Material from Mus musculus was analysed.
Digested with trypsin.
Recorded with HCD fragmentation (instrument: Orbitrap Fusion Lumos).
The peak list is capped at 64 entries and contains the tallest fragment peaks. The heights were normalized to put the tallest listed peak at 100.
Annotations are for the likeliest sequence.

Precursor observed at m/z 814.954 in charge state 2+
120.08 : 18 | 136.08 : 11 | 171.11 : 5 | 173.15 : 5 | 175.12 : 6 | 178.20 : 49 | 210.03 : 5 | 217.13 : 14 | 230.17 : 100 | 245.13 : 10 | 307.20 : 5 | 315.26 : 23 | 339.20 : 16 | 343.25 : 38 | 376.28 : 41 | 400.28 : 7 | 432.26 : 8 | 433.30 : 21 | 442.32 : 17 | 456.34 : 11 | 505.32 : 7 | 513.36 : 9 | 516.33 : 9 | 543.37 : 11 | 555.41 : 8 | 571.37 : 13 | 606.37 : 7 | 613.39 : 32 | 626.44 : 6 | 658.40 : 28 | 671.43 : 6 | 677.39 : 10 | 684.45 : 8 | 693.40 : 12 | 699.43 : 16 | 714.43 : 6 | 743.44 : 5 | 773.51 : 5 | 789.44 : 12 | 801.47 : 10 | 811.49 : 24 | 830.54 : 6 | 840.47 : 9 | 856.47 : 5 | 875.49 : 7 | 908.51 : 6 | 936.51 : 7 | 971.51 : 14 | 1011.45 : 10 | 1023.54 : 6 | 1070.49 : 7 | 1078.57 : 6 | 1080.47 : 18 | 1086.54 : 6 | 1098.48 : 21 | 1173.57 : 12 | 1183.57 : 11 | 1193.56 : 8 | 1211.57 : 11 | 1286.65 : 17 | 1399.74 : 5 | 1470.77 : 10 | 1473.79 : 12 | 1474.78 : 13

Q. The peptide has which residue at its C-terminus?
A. K, that is, lysine.

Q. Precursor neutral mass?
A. Using (m/z − 1.00728) × 2, the mass is 1627.893 Da.

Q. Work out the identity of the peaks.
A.
376.28  y1 +K[+229.1629]
505.32  y2 +E
606.37  y3 +T
693.40  y4 +S
840.47  y5 +F
971.51  y6 +M
1086.54  y7 +D
1173.57  y8 +S
1286.65  y9 +L
343.25  b1 +[+229.1629]-I
456.34  b2 +L
543.37  b3 +S
658.40  b4 +D
789.44  b5 +M
936.51  b6 +F
1023.54  b7 +S
315.26  a1
908.51  a6
120.08  imm F
230.17  intact tag

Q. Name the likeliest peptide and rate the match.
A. [+229.1629]-ILSDMFSTEK[+229.1629]
Match confidence: very strong, 99%

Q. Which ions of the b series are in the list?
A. b1, b2, b3, b4, b5, b6 and b7.